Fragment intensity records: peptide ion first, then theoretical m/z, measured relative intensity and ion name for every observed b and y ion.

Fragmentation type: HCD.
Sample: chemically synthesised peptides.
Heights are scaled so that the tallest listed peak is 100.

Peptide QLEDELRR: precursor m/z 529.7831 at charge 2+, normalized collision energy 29
mz:175.119 intensity:100 annotation:y_1,
mz:242.150 intensity:13 annotation:b_2,
mz:287.177 intensity:79 annotation:y_4++,
mz:344.690 intensity:41 annotation:y_5++,
mz:409.212 intensity:9 annotation:y_6++,
mz:444.304 intensity:6 annotation:y_3,
mz:465.754 intensity:27 annotation:y_7++,
mz:486.219 intensity:13 annotation:b_4,
mz:573.347 intensity:35 annotation:y_4,
mz:688.374 intensity:10 annotation:y_5,
mz:817.416 intensity:26 annotation:y_6,
mz:884.447 intensity:28 annotation:b_7

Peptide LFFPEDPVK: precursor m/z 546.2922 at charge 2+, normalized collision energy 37
mz:147.113 intensity:20 annotation:y_1,
mz:246.181 intensity:7 annotation:y_2,
mz:261.160 intensity:48 annotation:b_2,
mz:342.682 intensity:23 annotation:y_6++,
mz:343.234 intensity:100 annotation:y_3,
mz:416.216 intensity:2 annotation:y_7++,
mz:458.261 intensity:21 annotation:y_4,
mz:587.304 intensity:7 annotation:y_5,
mz:684.356 intensity:59 annotation:y_6,
mz:831.425 intensity:25 annotation:y_7,
mz:978.493 intensity:4 annotation:y_8

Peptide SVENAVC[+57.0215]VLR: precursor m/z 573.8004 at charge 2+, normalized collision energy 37
mz:175.119 intensity:39 annotation:y_1,
mz:187.108 intensity:63 annotation:b_2,
mz:288.203 intensity:19 annotation:y_2,
mz:316.150 intensity:7 annotation:b_3,
mz:323.689 intensity:2 annotation:y_5++,
mz:387.271 intensity:19 annotation:y_3,
mz:501.230 intensity:8 annotation:b_5,
mz:530.284 intensity:11 annotation:y_9++,
mz:547.302 intensity:100 annotation:y_4,
mz:646.370 intensity:74 annotation:y_5,
mz:717.408 intensity:48 annotation:y_6,
mz:831.451 intensity:67 annotation:y_7,
mz:960.493 intensity:93 annotation:y_8,
mz:972.482 intensity:3 annotation:b_9

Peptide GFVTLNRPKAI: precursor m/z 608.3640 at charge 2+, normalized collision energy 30
mz:132.102 intensity:5 annotation:y_1,
mz:203.139 intensity:7 annotation:y_2,
mz:205.097 intensity:56 annotation:b_2,
mz:304.166 intensity:25 annotation:b_3,
mz:331.234 intensity:2 annotation:y_3,
mz:405.213 intensity:17 annotation:b_4,
mz:406.261 intensity:5 annotation:y_7++,
mz:428.287 intensity:10 annotation:y_4,
mz:443.251 intensity:1 annotation:b_8++,
mz:456.785 intensity:34 annotation:y_8++,
mz:506.319 intensity:42 annotation:y_9++,
mz:507.298 intensity:1 annotation:b_9++,
mz:518.297 intensity:2 annotation:b_5,
mz:542.817 intensity:28 annotation:b_10++,
mz:579.853 intensity:8 annotation:y_10++,
mz:584.388 intensity:7 annotation:y_5,
mz:698.431 intensity:49 annotation:y_6,
mz:788.441 intensity:13 annotation:b_7,
mz:811.515 intensity:41 annotation:y_7,
mz:912.562 intensity:100 annotation:y_8,
mz:1011.631 intensity:24 annotation:y_9,
mz:1013.589 intensity:6 annotation:b_9

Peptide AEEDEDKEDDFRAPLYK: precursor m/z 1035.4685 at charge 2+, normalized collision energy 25
mz:147.113 intensity:3 annotation:y_1,
mz:201.087 intensity:8 annotation:b_2,
mz:310.176 intensity:16 annotation:y_2,
mz:330.130 intensity:6 annotation:b_3,
mz:423.260 intensity:3 annotation:y_3,
mz:445.157 intensity:8 annotation:b_4,
mz:520.313 intensity:28 annotation:y_4,
mz:574.199 intensity:10 annotation:b_5,
mz:591.350 intensity:18 annotation:y_5,
mz:689.226 intensity:27 annotation:b_6,
mz:691.359 intensity:27 annotation:y_11++,
mz:747.451 intensity:11 annotation:y_6,
mz:748.873 intensity:20 annotation:y_12++,
mz:775.816 intensity:3 annotation:b_13++,
mz:813.394 intensity:61 annotation:y_13++,
mz:817.321 intensity:7 annotation:b_7,
mz:824.342 intensity:3 annotation:b_14++,
mz:870.907 intensity:33 annotation:y_14++,
mz:880.884 intensity:41 annotation:b_15++,
mz:894.520 intensity:100 annotation:y_7,
mz:935.429 intensity:55 annotation:y_15++,
mz:946.364 intensity:16 annotation:b_8,
mz:962.416 intensity:88 annotation:b_16++,
mz:999.950 intensity:6 annotation:y_16++,
mz:1009.547 intensity:44 annotation:y_8,
mz:1061.391 intensity:39 annotation:b_9,
mz:1124.573 intensity:22 annotation:y_9,
mz:1176.417 intensity:87 annotation:b_10,
mz:1253.616 intensity:30 annotation:y_10,
mz:1323.486 intensity:6 annotation:b_11,
mz:1381.711 intensity:33 annotation:y_11,
mz:1479.587 intensity:11 annotation:b_12,
mz:1496.738 intensity:9 annotation:y_12,
mz:1550.624 intensity:17 annotation:b_13,
mz:1740.807 intensity:4 annotation:y_14,
mz:1760.761 intensity:7 annotation:b_15

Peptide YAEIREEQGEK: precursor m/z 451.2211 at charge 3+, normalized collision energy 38
mz:147.113 intensity:100 annotation:y_1,
mz:235.108 intensity:24 annotation:b_2,
mz:276.155 intensity:13 annotation:y_2,
mz:333.177 intensity:40 annotation:y_3,
mz:438.215 intensity:3 annotation:y_7++,
mz:461.235 intensity:8 annotation:y_4,
mz:477.234 intensity:3 annotation:b_4,
mz:494.757 intensity:38 annotation:y_8++,
mz:559.278 intensity:31 annotation:y_9++,
mz:594.796 intensity:53 annotation:y_10++,
mz:633.336 intensity:3 annotation:b_5,
mz:719.321 intensity:9 annotation:y_6,
mz:875.422 intensity:9 annotation:y_7,
mz:988.506 intensity:8 annotation:y_8

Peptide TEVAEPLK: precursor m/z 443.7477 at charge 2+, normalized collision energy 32
mz:147.113 intensity:16 annotation:y_1,
mz:231.098 intensity:66 annotation:b_2,
mz:260.197 intensity:8 annotation:y_2,
mz:330.166 intensity:7 annotation:b_3,
mz:357.250 intensity:100 annotation:y_3,
mz:486.292 intensity:12 annotation:y_4,
mz:557.329 intensity:42 annotation:y_5,
mz:656.398 intensity:86 annotation:y_6,
mz:785.440 intensity:14 annotation:y_7

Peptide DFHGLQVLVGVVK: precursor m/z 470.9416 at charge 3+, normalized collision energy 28
mz:147.113 intensity:7 annotation:y_1,
mz:246.181 intensity:13 annotation:y_2,
mz:251.173 intensity:9 annotation:y_5++,
mz:285.637 intensity:1 annotation:b_5++,
mz:307.715 intensity:9 annotation:y_6++,
mz:345.250 intensity:4 annotation:y_3,
mz:349.666 intensity:17 annotation:b_6++,
mz:357.250 intensity:2 annotation:y_7++,
mz:399.201 intensity:15 annotation:b_7++,
mz:400.162 intensity:4 annotation:b_3,
mz:402.271 intensity:62 annotation:y_4,
mz:455.743 intensity:7 annotation:b_8++,
mz:457.183 intensity:6 annotation:b_4,
mz:501.340 intensity:100 annotation:y_5,
mz:570.267 intensity:16 annotation:b_5,
mz:614.424 intensity:67 annotation:y_6,
mz:698.326 intensity:58 annotation:b_6,
mz:713.492 intensity:30 annotation:y_7,
mz:797.394 intensity:59 annotation:b_7,
mz:910.478 intensity:12 annotation:b_8

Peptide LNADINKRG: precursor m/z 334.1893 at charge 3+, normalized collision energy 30
mz:228.134 intensity:7 annotation:b_2,
mz:232.140 intensity:15 annotation:y_2,
mz:237.643 intensity:11 annotation:y_4++,
mz:294.185 intensity:31 annotation:y_5++,
mz:351.698 intensity:33 annotation:y_6++,
mz:360.235 intensity:31 annotation:y_3,
mz:387.217 intensity:51 annotation:y_7++,
mz:444.238 intensity:18 annotation:y_8++,
mz:474.278 intensity:96 annotation:y_4,
mz:587.362 intensity:66 annotation:y_5,
mz:702.389 intensity:100 annotation:y_6,
mz:773.426 intensity:12 annotation:y_7

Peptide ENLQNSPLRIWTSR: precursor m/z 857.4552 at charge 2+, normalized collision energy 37
mz:175.119 intensity:100 annotation:y_1,
mz:244.093 intensity:100 annotation:b_2,
mz:262.151 intensity:12 annotation:y_2,
mz:357.177 intensity:27 annotation:b_3,
mz:363.199 intensity:12 annotation:y_3,
mz:514.804 intensity:8 annotation:y_8++,
mz:549.278 intensity:46 annotation:y_4,
mz:558.320 intensity:21 annotation:y_9++,
mz:615.341 intensity:11 annotation:y_10++,
mz:662.362 intensity:37 annotation:y_5,
mz:735.912 intensity:11 annotation:y_12++,
mz:792.934 intensity:47 annotation:y_13++,
mz:1052.548 intensity:13 annotation:b_9

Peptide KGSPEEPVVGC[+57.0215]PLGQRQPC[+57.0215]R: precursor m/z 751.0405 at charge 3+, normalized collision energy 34
mz:175.119 intensity:11 annotation:y_1,
mz:186.124 intensity:9 annotation:b_2,
mz:273.156 intensity:13 annotation:b_3,
mz:432.202 intensity:8 annotation:y_3,
mz:451.225 intensity:1 annotation:y_7++,
mz:499.251 intensity:3 annotation:b_5,
mz:556.293 intensity:5 annotation:y_9++,
mz:560.261 intensity:4 annotation:y_4,
mz:628.294 intensity:9 annotation:b_6,
mz:636.308 intensity:2 annotation:y_10++,
mz:664.819 intensity:15 annotation:y_11++,
mz:714.353 intensity:12 annotation:y_12++,
mz:763.888 intensity:7 annotation:y_13++,
mz:812.414 intensity:100 annotation:y_14++,
mz:824.415 intensity:4 annotation:b_8,
mz:876.935 intensity:21 annotation:y_15++,
mz:901.442 intensity:1 annotation:y_7,
mz:923.483 intensity:2 annotation:b_9,
mz:941.457 intensity:12 annotation:y_16++,
mz:989.983 intensity:39 annotation:y_17++,
mz:1033.499 intensity:9 annotation:y_18++,
mz:1062.010 intensity:26 annotation:y_19++,
mz:1111.579 intensity:1 annotation:y_9,
mz:1140.535 intensity:2 annotation:b_11